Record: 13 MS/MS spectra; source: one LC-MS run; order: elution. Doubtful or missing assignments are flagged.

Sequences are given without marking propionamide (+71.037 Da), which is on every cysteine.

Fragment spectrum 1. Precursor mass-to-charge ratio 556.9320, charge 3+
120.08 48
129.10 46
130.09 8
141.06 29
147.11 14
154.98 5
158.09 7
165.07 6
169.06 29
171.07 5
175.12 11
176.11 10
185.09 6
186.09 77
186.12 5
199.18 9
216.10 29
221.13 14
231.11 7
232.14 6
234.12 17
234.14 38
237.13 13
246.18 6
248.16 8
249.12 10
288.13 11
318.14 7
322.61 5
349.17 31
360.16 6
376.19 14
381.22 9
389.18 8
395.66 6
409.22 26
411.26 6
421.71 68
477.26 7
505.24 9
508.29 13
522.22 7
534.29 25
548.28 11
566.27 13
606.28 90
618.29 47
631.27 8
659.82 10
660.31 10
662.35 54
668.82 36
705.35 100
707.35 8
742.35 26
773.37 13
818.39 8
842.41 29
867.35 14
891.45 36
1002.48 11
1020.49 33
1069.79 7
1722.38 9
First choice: ANFTSQETQGAGKN[+0.9840]SK
Conf.: near certain, 99%
Modified residues: deamidation on N14 | Calculated monoisotopic mass: 1667.7751 Da | Taxon: Homo sapiens
Marked peaks:
120.08 48 Imm-F
129.10 46 y1-H2O
130.09 8 y1-NH3
141.06 29 unassigned
147.11 14 y1
154.98 5 unassigned
158.09 7 a2
165.07 6 unassigned
169.06 29 b2-NH3
171.07 5 unassigned
175.12 11 unassigned
176.11 10 unassigned
185.09 6 unassigned
186.09 77 b2
186.12 5 internal-GK
199.18 9 unassigned
216.10 29 internal-SQ
221.13 14 internal-FT-CO
231.11 7 internal-FT-H2O
232.14 6 unassigned
234.12 17 unassigned
234.14 38 y2
237.13 13 unassigned
246.18 6 unassigned
248.16 8 unassigned
249.12 10 internal-FT
288.13 11 unassigned
318.14 7 unassigned
322.61 5 unassigned
349.17 31 y3
360.16 6 unassigned
376.19 14 unassigned
381.22 9 unassigned
389.18 8 unassigned
395.66 6 unassigned
409.22 26 unassigned
411.26 6 unassigned
421.71 68 unassigned
477.26 7 y4
505.24 9 unassigned
508.29 13 unassigned
522.22 7 unassigned
534.29 25 y5
548.28 11 unassigned
566.27 13 y11-NH3 2+
606.28 90 unassigned
618.29 47 y12 2+
631.27 8 unassigned
659.82 10 y13-H2O 2+
660.31 10 y13-NH3 2+
662.35 54 y7
668.82 36 y13 2+
705.35 100 unassigned
707.35 8 unassigned
742.35 26 y14 2+
773.37 13 y8-NH3
818.39 8 unassigned
842.41 29 unassigned
867.35 14 unassigned
891.45 36 y9
1002.48 11 y10-H2O
1020.49 33 y10
1069.79 7 unassigned
1722.38 9 unassigned

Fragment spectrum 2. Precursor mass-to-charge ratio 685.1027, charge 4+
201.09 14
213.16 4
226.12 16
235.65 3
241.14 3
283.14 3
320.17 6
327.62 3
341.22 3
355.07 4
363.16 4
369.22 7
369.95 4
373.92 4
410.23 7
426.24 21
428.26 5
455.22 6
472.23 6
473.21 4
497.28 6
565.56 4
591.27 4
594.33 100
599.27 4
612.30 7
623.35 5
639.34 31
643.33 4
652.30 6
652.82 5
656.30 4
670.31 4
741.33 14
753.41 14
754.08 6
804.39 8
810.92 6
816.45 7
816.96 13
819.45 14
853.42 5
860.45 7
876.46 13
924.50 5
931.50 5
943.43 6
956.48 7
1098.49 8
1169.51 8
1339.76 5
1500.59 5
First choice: GSAPAASQPAGKPQPGPSTATGPQPAGPPR as its M+2 isotope
Conf.: very likely, 90%
Modified residues: none | Calculated monoisotopic mass: 2734.3787 Da | Taxon: Homo sapiens
Marked peaks:
201.09 14 unassigned
213.16 4 unassigned
226.12 16 internal-PAG
235.65 3 unassigned
241.14 3 unassigned
283.14 3 internal-QPG
320.17 6 unassigned
327.62 3 unassigned
341.22 3 unassigned
355.07 4 unassigned
363.16 4 unassigned
369.22 7 y3
369.95 4 unassigned
373.92 4 unassigned
410.23 7 y8 2+
426.24 21 y4
428.26 5 unassigned
455.22 6 b6
472.23 6 unassigned
473.21 4 unassigned
497.28 6 y5
565.56 4 unassigned
591.27 4 unassigned
594.33 100 y6
599.27 4 unassigned
612.30 7 unassigned
623.35 5 unassigned
639.34 31 unassigned
643.33 4 unassigned
652.30 6 b8-H2O
652.82 5 unassigned
656.30 4 unassigned
670.31 4 b8
741.33 14 unassigned
753.41 14 unassigned
754.08 6 unassigned
804.39 8 unassigned
810.92 6 unassigned
816.45 7 unassigned
816.96 13 unassigned
819.45 14 y8
853.42 5 unassigned
860.45 7 unassigned
876.46 13 unassigned
924.50 5 unassigned
931.50 5 unassigned
943.43 6 unassigned
956.48 7 unassigned
1098.49 8 unassigned
1169.51 8 unassigned
1339.76 5 unassigned
1500.59 5 unassigned

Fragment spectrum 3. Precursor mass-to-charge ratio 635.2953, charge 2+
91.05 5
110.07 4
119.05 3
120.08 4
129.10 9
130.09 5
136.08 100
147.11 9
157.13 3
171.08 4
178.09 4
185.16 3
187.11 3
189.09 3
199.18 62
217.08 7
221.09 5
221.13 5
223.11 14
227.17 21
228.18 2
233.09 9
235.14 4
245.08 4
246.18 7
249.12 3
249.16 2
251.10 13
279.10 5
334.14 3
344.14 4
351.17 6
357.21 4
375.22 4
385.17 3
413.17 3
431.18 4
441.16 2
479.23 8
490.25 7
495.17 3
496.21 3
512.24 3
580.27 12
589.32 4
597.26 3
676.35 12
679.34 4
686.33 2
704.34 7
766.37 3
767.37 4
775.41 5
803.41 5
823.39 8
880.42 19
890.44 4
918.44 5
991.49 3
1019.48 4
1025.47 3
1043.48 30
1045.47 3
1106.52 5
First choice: YSTDVS[+27.9949]VDEVK
Conf.: likely, 80%
Next best: YST[+27.9949]DVSVDEVK (long shot, 5%); another sequence or form (long shot, 15%)
Localization is not certain.
Marked peaks under the best match:
91.05 5 unassigned
110.07 4 unassigned
119.05 3 unassigned
120.08 4 unassigned
129.10 9 y1-H2O
130.09 5 y1-NH3
136.08 100 Imm-Y
147.11 9 y1
157.13 3 unassigned
171.08 4 unassigned
178.09 4 unassigned
185.16 3 unassigned
187.11 3 unassigned
189.09 3 unassigned
199.18 62 unassigned
217.08 7 unassigned
221.09 5 unassigned
221.13 5 unassigned
223.11 14 a2
227.17 21 unassigned
228.18 2 unassigned
233.09 9 b2-H2O
235.14 4 unassigned
245.08 4 unassigned
246.18 7 y2
249.12 3 unassigned
249.16 2 unassigned
251.10 13 b2
279.10 5 unassigned
334.14 3 b3-H2O
344.14 4 internal-VDE
351.17 6 unassigned
357.21 4 y3-H2O
375.22 4 y3
385.17 3 unassigned
413.17 3 unassigned
431.18 4 internal-TDVS[+27.9949]
441.16 2 unassigned
479.23 8 unassigned
490.25 7 y4
495.17 3 unassigned
496.21 3 unassigned
512.24 3 unassigned
580.27 12 unassigned
589.32 4 y5
597.26 3 unassigned
676.35 12 unassigned
679.34 4 unassigned
686.33 2 y6-H2O
704.34 7 y6
766.37 3 unassigned
767.37 4 unassigned
775.41 5 unassigned
803.41 5 y7
823.39 8 unassigned
880.42 19 unassigned
890.44 4 unassigned
918.44 5 y8
991.49 3 unassigned
1019.48 4 y9
1025.47 3 unassigned
1043.48 30 unassigned
1045.47 3 unassigned
1106.52 5 y10

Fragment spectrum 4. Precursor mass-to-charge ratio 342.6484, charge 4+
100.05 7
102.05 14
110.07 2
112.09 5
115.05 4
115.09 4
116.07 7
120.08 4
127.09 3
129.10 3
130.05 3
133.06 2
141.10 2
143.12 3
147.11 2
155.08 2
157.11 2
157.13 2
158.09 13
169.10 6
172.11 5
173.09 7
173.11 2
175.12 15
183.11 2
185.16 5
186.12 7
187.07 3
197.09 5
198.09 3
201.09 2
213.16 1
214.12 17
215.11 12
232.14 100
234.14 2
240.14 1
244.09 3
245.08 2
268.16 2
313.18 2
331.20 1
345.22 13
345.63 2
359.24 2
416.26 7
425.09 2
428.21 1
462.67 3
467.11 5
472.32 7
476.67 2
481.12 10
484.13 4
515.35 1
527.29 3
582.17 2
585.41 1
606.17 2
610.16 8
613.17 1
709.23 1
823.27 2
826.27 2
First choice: VNVDEVGGEALGR and an iron(III) ion in place of three protons (+52.911 Da), position not fixed by the fragments
Conf.: very likely, 90%
Taxon: Homo sapiens
Marked peaks:
100.05 7 unassigned
102.05 14 Imm-E
110.07 2 unassigned
112.09 5 Imm-R-NH3
115.05 4 internal-GG
115.09 4 unassigned
116.07 7 unassigned
120.08 4 unassigned
127.09 3 unassigned
129.10 3 unassigned
130.05 3 unassigned
133.06 2 unassigned
141.10 2 unassigned
143.12 3 unassigned
147.11 2 unassigned
155.08 2 unassigned
157.11 2 y1-H2O
157.13 2 unassigned
158.09 13 y1-NH3
169.10 6 unassigned
172.11 5 unassigned
173.09 7 internal-EA-CO
173.11 2 y3 2+
175.12 15 y1
183.11 2 unassigned
185.16 5 unassigned
186.12 7 a2
187.07 3 internal-GE
197.09 5 b2-NH3
198.09 3 unassigned
201.09 2 internal-EA
213.16 1 unassigned
214.12 17 b2
215.11 12 y2-NH3
232.14 100 y2
234.14 2 unassigned
240.14 1 unassigned
244.09 3 internal-GGE
245.08 2 unassigned
268.16 2 unassigned
313.18 2 b3
331.20 1 unassigned
345.22 13 y3
345.63 2 unassigned
359.24 2 unassigned
416.26 7 y4
425.09 2 unassigned
428.21 1 unassigned
462.67 3 unassigned
467.11 5 unassigned
472.32 7 unassigned
476.67 2 unassigned
481.12 10 b4
484.13 4 unassigned
515.35 1 unassigned
527.29 3 y5-H2O
582.17 2 a5
585.41 1 unassigned
606.17 2 unassigned
610.16 8 b5
613.17 1 unassigned
709.23 1 b6
823.27 2 b8
826.27 2 unassigned

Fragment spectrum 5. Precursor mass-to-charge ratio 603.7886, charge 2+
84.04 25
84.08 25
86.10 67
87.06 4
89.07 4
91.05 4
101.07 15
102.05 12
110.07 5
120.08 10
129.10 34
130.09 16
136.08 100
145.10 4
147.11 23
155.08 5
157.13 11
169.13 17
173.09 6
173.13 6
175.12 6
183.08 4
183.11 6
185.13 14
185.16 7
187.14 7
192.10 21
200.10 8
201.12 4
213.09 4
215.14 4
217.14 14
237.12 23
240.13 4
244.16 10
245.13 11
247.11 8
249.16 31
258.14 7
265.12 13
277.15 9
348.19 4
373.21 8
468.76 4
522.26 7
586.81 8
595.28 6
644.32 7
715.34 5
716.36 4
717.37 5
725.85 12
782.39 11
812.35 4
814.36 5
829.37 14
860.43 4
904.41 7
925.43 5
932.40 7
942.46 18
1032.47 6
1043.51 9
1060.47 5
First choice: YTLNFEAAQK and a sodium ion in place of a proton (+21.982 Da), position not fixed by the fragments
Conf.: very likely, 90%
Taxon: Homo sapiens
Marked peaks:
84.04 25 Imm-Q-NH3
84.08 25 Imm-K-NH3
86.10 67 Imm-L/I
87.06 4 Imm-N
89.07 4 unassigned
91.05 4 unassigned
101.07 15 Imm-Q
102.05 12 unassigned
110.07 5 unassigned
120.08 10 Imm-F
129.10 34 y1-H2O
130.09 16 y1-NH3
136.08 100 Imm-Y
145.10 4 unassigned
147.11 23 y1
155.08 5 unassigned
157.13 11 unassigned
169.13 17 unassigned
173.09 6 unassigned
173.13 6 unassigned
175.12 6 unassigned
183.08 4 unassigned
183.11 6 unassigned
185.13 14 unassigned
185.16 7 unassigned
187.14 7 internal-TL-CO
192.10 21 unassigned
200.10 8 internal-AQ
201.12 4 unassigned
213.09 4 unassigned
215.14 4 internal-TL
217.14 14 unassigned
237.12 23 a2
240.13 4 unassigned
244.16 10 unassigned
245.13 11 unassigned
247.11 8 b2-H2O
249.16 31 unassigned
258.14 7 y2-NH3
265.12 13 b2
277.15 9 unassigned
348.19 4 unassigned
373.21 8 unassigned
468.76 4 unassigned
522.26 7 y9 2+
586.81 8 unassigned
595.28 6 parent-NH3 2+
644.32 7 unassigned
715.34 5 y6
716.36 4 unassigned
717.37 5 unassigned
725.85 12 unassigned
782.39 11 unassigned
812.35 4 y7-NH3
814.36 5 unassigned
829.37 14 y7
860.43 4 unassigned
904.41 7 a8
925.43 5 y8-NH3
932.40 7 b8
942.46 18 y8
1032.47 6 a9
1043.51 9 y9
1060.47 5 b9

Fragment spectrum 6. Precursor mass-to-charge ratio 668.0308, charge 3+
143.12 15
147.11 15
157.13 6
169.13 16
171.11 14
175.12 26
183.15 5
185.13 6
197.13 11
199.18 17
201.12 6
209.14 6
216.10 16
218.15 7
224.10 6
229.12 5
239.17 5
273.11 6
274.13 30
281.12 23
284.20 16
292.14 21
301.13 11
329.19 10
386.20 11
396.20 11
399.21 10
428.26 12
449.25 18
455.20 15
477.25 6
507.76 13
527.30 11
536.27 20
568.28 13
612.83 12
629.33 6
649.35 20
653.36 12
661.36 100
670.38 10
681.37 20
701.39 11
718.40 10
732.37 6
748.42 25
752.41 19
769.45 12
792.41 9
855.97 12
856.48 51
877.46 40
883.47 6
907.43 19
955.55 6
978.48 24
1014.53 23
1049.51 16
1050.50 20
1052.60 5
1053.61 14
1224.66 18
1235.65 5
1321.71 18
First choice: GPHYLLPPIHEVIHSHR
Conf.: near certain, 99%
Modified residues: none | Calculated monoisotopic mass: 2001.0697 Da | Taxon: Homo sapiens | Peptide ends: one end was not made by the enzyme
Marked peaks:
143.12 15 unassigned
147.11 15 unassigned
157.13 6 unassigned
169.13 16 unassigned
171.11 14 unassigned
175.12 26 y1
183.15 5 unassigned
185.13 6 unassigned
197.13 11 unassigned
199.18 17 unassigned
201.12 6 internal-EV-CO
209.14 6 unassigned
216.10 16 unassigned
218.15 7 unassigned
224.10 6 unassigned
229.12 5 internal-EV
239.17 5 unassigned
273.11 6 unassigned
274.13 30 b3-H2O
281.12 23 unassigned
284.20 16 unassigned
292.14 21 b3
301.13 11 internal-HY
329.19 10 unassigned
386.20 11 unassigned
396.20 11 unassigned
399.21 10 y3
428.26 12 unassigned
449.25 18 unassigned
455.20 15 b4
477.25 6 unassigned
507.76 13 y8 2+
527.30 11 internal-HYLL
536.27 20 y4
568.28 13 b5
612.83 12 y10 2+
629.33 6 unassigned
649.35 20 y5
653.36 12 unassigned
661.36 100 y11 2+
670.38 10 unassigned
681.37 20 b6
701.39 11 unassigned
718.40 10 unassigned
732.37 6 unassigned
748.42 25 y6
752.41 19 unassigned
769.45 12 unassigned
792.41 9 unassigned
855.97 12 y14 2+
856.48 51 unassigned
877.46 40 y7
883.47 6 unassigned
907.43 19 unassigned
955.55 6 unassigned
978.48 24 unassigned
1014.53 23 y8
1049.51 16 unassigned
1050.50 20 unassigned
1052.60 5 unassigned
1053.61 14 unassigned
1224.66 18 y10
1235.65 5 unassigned
1321.71 18 y11

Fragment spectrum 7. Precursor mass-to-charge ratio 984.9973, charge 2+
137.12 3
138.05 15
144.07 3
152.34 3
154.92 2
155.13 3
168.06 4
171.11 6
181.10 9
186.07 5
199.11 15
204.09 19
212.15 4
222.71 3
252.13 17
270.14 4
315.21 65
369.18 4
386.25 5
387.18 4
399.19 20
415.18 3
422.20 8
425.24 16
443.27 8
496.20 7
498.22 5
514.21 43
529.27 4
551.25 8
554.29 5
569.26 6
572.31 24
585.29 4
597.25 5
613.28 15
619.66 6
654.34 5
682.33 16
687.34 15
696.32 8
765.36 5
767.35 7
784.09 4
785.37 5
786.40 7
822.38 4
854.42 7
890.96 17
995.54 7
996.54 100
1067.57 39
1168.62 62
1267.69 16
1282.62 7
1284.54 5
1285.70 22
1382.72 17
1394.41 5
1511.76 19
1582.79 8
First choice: STPTAEDVTAPLVDE[+14.0157]GAPGK
Conf.: likely, 80%
Next best: another sequence or form (long shot, 20%)
Marked peaks:
137.12 3 unassigned
138.05 15 unassigned
144.07 3 unassigned
152.34 3 unassigned
154.92 2 unassigned
155.13 3 unassigned
168.06 4 unassigned
171.11 6 internal-TP-CO
181.10 9 internal-TP-H2O
186.07 5 unassigned
199.11 15 internal-TP
204.09 19 unassigned
212.15 4 unassigned
222.71 3 unassigned
252.13 17 unassigned
270.14 4 unassigned
315.21 65 unassigned
369.18 4 b4-H2O
386.25 5 unassigned
387.18 4 b4
399.19 20 internal-PTAE
415.18 3 internal-AEDV
422.20 8 unassigned
425.24 16 internal-PLVD
443.27 8 unassigned
496.20 7 unassigned
498.22 5 unassigned
514.21 43 internal-PTAED
529.27 4 unassigned
551.25 8 unassigned
554.29 5 y6-H2O
569.26 6 b6-H2O
572.31 24 y6
585.29 4 unassigned
597.25 5 unassigned
613.28 15 internal-PTAEDV
619.66 6 unassigned
654.34 5 unassigned
682.33 16 unassigned
687.34 15 y7
696.32 8 unassigned
765.36 5 unassigned
767.35 7 unassigned
784.09 4 unassigned
785.37 5 unassigned
786.40 7 y8
822.38 4 unassigned
854.42 7 unassigned
890.96 17 y18 2+
995.54 7 unassigned
996.54 100 y10
1067.57 39 y11
1168.62 62 y12
1267.69 16 y13
1282.62 7 unassigned
1284.54 5 unassigned
1285.70 22 unassigned
1382.72 17 y14
1394.41 5 unassigned
1511.76 19 y15
1582.79 8 y16

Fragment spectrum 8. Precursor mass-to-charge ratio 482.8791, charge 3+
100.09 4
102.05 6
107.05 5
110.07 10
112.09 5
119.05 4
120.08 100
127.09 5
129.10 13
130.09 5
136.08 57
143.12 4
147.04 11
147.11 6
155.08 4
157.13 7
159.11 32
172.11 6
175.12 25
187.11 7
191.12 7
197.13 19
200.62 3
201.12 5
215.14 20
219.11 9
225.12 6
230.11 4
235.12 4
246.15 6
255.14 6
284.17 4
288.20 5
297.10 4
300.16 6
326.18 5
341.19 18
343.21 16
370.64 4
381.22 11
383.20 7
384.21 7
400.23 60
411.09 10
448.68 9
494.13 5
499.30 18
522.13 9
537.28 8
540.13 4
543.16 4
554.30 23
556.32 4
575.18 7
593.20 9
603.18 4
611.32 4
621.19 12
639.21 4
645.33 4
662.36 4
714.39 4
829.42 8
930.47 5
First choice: ELGGEVFYVGPAR plus an iron(III) ion in place of three protons (+52.911 Da), site not determined
Conf.: very likely, 90%
Taxon: Homo sapiens
Marked peaks:
100.09 4 unassigned
102.05 6 a1
107.05 5 unassigned
110.07 10 unassigned
112.09 5 Imm-R-NH3
119.05 4 unassigned
120.08 100 Imm-F
127.09 5 internal-GP-CO
129.10 13 unassigned
130.09 5 unassigned
136.08 57 Imm-Y
143.12 4 unassigned
147.04 11 unassigned
147.11 6 unassigned
155.08 4 internal-GP
157.13 7 unassigned
159.11 32 unassigned
172.11 6 y3 2+
175.12 25 y1
187.11 7 unassigned
191.12 7 unassigned
197.13 19 unassigned
200.62 3 y4 2+
201.12 5 unassigned
215.14 20 a2
219.11 9 unassigned
225.12 6 b2-H2O
230.11 4 unassigned
235.12 4 unassigned
246.15 6 y2
255.14 6 unassigned
284.17 4 unassigned
288.20 5 unassigned
297.10 4 unassigned
300.16 6 unassigned
326.18 5 y3-NH3
341.19 18 unassigned
343.21 16 y3
370.64 4 unassigned
381.22 11 unassigned
383.20 7 y4-NH3
384.21 7 unassigned
400.23 60 y4
411.09 10 unassigned
448.68 9 unassigned
494.13 5 unassigned
499.30 18 y5
522.13 9 unassigned
537.28 8 unassigned
540.13 4 unassigned
543.16 4 unassigned
554.30 23 unassigned
556.32 4 unassigned
575.18 7 unassigned
593.20 9 unassigned
603.18 4 unassigned
611.32 4 unassigned
621.19 12 unassigned
639.21 4 unassigned
645.33 4 y6-NH3
662.36 4 y6
714.39 4 unassigned
829.42 8 unassigned
930.47 5 unassigned

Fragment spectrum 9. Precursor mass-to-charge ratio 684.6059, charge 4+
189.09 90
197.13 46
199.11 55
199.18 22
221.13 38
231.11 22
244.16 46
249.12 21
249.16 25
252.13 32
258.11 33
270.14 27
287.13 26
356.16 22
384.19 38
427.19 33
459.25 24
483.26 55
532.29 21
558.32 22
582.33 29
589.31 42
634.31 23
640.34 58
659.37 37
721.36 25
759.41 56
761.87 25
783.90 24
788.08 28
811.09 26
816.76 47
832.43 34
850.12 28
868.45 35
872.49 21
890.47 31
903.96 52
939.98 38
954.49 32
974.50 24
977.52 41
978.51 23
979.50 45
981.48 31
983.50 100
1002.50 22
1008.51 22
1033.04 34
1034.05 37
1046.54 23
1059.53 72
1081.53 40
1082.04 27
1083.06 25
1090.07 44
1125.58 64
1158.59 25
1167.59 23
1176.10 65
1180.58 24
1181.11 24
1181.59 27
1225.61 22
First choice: none found

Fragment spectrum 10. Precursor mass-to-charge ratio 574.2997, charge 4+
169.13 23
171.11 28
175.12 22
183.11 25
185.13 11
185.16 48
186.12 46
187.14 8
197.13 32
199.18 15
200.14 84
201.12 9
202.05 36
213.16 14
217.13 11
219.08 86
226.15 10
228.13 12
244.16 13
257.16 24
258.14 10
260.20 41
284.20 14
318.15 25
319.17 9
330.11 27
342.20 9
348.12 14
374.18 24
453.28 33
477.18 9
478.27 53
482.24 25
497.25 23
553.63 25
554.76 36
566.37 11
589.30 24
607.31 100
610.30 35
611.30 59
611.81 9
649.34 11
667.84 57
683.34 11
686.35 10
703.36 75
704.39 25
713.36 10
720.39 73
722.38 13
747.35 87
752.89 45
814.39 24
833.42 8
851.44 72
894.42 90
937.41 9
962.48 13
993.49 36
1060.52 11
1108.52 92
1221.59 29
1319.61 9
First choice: SELEKAMVALIDVFHQYSGR as its M+1 isotope
Conf.: near certain, 98%
Modified residues: none | Calculated monoisotopic mass: 2292.1573 Da | Taxon: Homo sapiens
Marked peaks:
169.13 23 unassigned
171.11 28 unassigned
175.12 22 y1
183.11 25 unassigned
185.13 11 unassigned
185.16 48 unassigned
186.12 46 unassigned
187.14 8 unassigned
197.13 32 unassigned
199.18 15 unassigned
200.14 84 unassigned
201.12 9 unassigned
202.05 36 unassigned
213.16 14 unassigned
217.13 11 unassigned
219.08 86 unassigned
226.15 10 unassigned
228.13 12 unassigned
244.16 13 unassigned
257.16 24 unassigned
258.14 10 unassigned
260.20 41 unassigned
284.20 14 internal-VAL
318.15 25 unassigned
319.17 9 y3
330.11 27 unassigned
342.20 9 internal-LID
348.12 14 unassigned
374.18 24 y6 2+
453.28 33 unassigned
477.18 9 unassigned
478.27 53 unassigned
482.24 25 y4
497.25 23 y8 2+
553.63 25 unassigned
554.76 36 y9 2+
566.37 11 unassigned
589.30 24 unassigned
607.31 100 unassigned
610.30 35 y5
611.30 59 y10 2+
611.81 9 unassigned
649.34 11 unassigned
667.84 57 y11 2+
683.34 11 unassigned
686.35 10 unassigned
703.36 75 y12 2+
704.39 25 unassigned
713.36 10 unassigned
720.39 73 unassigned
722.38 13 unassigned
747.35 87 y6
752.89 45 y13 2+
814.39 24 unassigned
833.42 8 unassigned
851.44 72 unassigned
894.42 90 y7
937.41 9 unassigned
962.48 13 unassigned
993.49 36 y8
1060.52 11 unassigned
1108.52 92 y9
1221.59 29 y10
1319.61 9 unassigned

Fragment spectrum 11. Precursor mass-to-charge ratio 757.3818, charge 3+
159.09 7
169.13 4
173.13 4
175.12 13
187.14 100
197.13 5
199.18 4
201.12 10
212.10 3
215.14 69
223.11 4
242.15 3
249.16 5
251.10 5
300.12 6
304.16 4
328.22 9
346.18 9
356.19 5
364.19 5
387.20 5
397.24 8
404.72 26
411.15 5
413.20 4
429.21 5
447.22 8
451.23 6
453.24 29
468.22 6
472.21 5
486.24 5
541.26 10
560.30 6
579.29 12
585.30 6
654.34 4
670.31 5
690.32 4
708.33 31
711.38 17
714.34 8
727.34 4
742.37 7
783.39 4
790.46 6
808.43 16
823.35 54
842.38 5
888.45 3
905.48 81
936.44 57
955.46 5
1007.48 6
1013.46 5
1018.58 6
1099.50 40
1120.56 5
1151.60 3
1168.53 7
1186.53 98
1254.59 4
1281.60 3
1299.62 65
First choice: GQPPAGARDSGRDVPLTQYQR as its M+1 isotope
Conf.: toss-up, 55%
Next best: another sequence or form (toss-up, 45%)
Marked peaks:
159.09 7 unassigned
169.13 4 unassigned
173.13 4 unassigned
175.12 13 y1
187.14 100 unassigned
197.13 5 unassigned
199.18 4 unassigned
201.12 10 unassigned
212.10 3 unassigned
215.14 69 unassigned
223.11 4 unassigned
242.15 3 unassigned
249.16 5 unassigned
251.10 5 unassigned
300.12 6 unassigned
304.16 4 unassigned
328.22 9 unassigned
346.18 9 unassigned
356.19 5 unassigned
364.19 5 unassigned
387.20 5 unassigned
397.24 8 unassigned
404.72 26 y6 2+
411.15 5 unassigned
413.20 4 unassigned
429.21 5 unassigned
447.22 8 unassigned
451.23 6 b5
453.24 29 y7 2+
468.22 6 unassigned
472.21 5 unassigned
486.24 5 unassigned
541.26 10 unassigned
560.30 6 unassigned
579.29 12 b7
585.30 6 unassigned
654.34 4 unassigned
670.31 5 unassigned
690.32 4 unassigned
708.33 31 unassigned
711.38 17 unassigned
714.34 8 unassigned
727.34 4 unassigned
742.37 7 unassigned
783.39 4 unassigned
790.46 6 unassigned
808.43 16 y6
823.35 54 unassigned
842.38 5 unassigned
888.45 3 y7-NH3
905.48 81 y7
936.44 57 unassigned
955.46 5 unassigned
1007.48 6 unassigned
1013.46 5 unassigned
1018.58 6 unassigned
1099.50 40 unassigned
1120.56 5 unassigned
1151.60 3 unassigned
1168.53 7 unassigned
1186.53 98 unassigned
1254.59 4 unassigned
1281.60 3 unassigned
1299.62 65 unassigned

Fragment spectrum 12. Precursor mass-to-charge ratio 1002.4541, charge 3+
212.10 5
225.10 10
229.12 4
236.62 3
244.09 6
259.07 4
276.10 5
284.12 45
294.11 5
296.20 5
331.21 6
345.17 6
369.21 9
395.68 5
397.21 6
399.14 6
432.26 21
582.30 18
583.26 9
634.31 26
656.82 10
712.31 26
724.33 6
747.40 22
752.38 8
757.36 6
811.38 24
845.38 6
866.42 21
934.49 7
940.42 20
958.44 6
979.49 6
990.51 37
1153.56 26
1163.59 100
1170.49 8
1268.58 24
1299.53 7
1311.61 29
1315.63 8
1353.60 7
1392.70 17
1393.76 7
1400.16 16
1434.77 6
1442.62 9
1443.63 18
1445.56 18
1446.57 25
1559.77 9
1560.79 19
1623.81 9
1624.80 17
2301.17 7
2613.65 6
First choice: SHCIAEVEN[+0.9840]DEM[+15.9949]PADLPSLAADFVESK
Conf.: toss-up, 55%
Next best: SHCIAEVENDEM[+15.9949]PADLPSLAADFVESK as its M+1 isotope (long shot, 25%); another sequence or form (long shot, 20%)
Either deamidation, or the instrument picked a heavier isotope.
Marked peaks under the best match:
212.10 5 unassigned
225.10 10 b2
229.12 4 unassigned
236.62 3 unassigned
244.09 6 unassigned
259.07 4 unassigned
276.10 5 unassigned
284.12 45 internal-PAD
294.11 5 unassigned
296.20 5 unassigned
331.21 6 unassigned
345.17 6 y3-H2O
369.21 9 internal-PSLA
395.68 5 unassigned
397.21 6 internal-PADL
399.14 6 b3
432.26 21 unassigned
582.30 18 y11 2+
583.26 9 b5
634.31 26 unassigned
656.82 10 unassigned
712.31 26 b6
724.33 6 unassigned
747.40 22 unassigned
752.38 8 unassigned
757.36 6 unassigned
811.38 24 b7
845.38 6 unassigned
866.42 21 y8
934.49 7 unassigned
940.42 20 b8
958.44 6 unassigned
979.49 6 y9
990.51 37 unassigned
1153.56 26 unassigned
1163.59 100 y11
1170.49 8 b10
1268.58 24 unassigned
1299.53 7 b11
1311.61 29 unassigned
1315.63 8 unassigned
1353.60 7 unassigned
1392.70 17 unassigned
1393.76 7 unassigned
1400.16 16 unassigned
1434.77 6 unassigned
1442.62 9 unassigned
1443.63 18 unassigned
1445.56 18 unassigned
1446.57 25 b12
1559.77 9 y15
1560.79 19 unassigned
1623.81 9 unassigned
1624.80 17 unassigned
2301.17 7 unassigned
2613.65 6 unassigned

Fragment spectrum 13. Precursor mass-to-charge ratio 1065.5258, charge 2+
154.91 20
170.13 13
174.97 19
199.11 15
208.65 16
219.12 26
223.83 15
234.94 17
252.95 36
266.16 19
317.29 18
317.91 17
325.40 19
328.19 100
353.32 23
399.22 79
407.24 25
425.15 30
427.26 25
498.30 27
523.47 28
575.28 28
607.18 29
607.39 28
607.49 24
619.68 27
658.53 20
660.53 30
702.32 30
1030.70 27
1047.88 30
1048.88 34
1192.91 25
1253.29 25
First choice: RHLLHHCFQ[+0.9840]ALM[+15.9949]DHGVK
Conf.: long shot, 30%
Next best: RHLLHHCFQALM[+15.9949]DHGVK as its M+1 isotope (long shot, 10%); another sequence or form (toss-up, 60%)
Either deamidation, or the instrument picked a heavier isotope.
Marked peaks under the best match:
154.91 20 unassigned
170.13 13 unassigned
174.97 19 unassigned
199.11 15 unassigned
208.65 16 unassigned
219.12 26 unassigned
223.83 15 unassigned
234.94 17 unassigned
252.95 36 unassigned
266.16 19 unassigned
317.29 18 unassigned
317.91 17 unassigned
325.40 19 unassigned
328.19 100 unassigned
353.32 23 unassigned
399.22 79 unassigned
407.24 25 b3
425.15 30 unassigned
427.26 25 unassigned
498.30 27 unassigned
523.47 28 unassigned
575.28 28 unassigned
607.18 29 unassigned
607.39 28 unassigned
607.49 24 unassigned
619.68 27 unassigned
658.53 20 unassigned
660.53 30 unassigned
702.32 30 y6
1030.70 27 unassigned
1047.88 30 unassigned
1048.88 34 unassigned
1192.91 25 unassigned
1253.29 25 unassigned

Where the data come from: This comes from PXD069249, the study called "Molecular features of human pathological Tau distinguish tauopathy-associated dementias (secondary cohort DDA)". The sample was taken from Homo sapiens. Pathological Tau was isolated from post-mortem brain tissue of people with different tauopathies to find disease-specific molecular features. This subset compares progressive supranuclear palsy, corticobasal degeneration and Pick's disease in one brain region (Brodmann area 39). Recorded for this sample: material: brain tissue, Brodmann area 39; extract: sarkosyl-insoluble fraction; clinical group: corticobasal degeneration. Proteins were subjected to digestion with trypsin. Note that the data were acquired on Q Exactive HF with HCD fragmentation.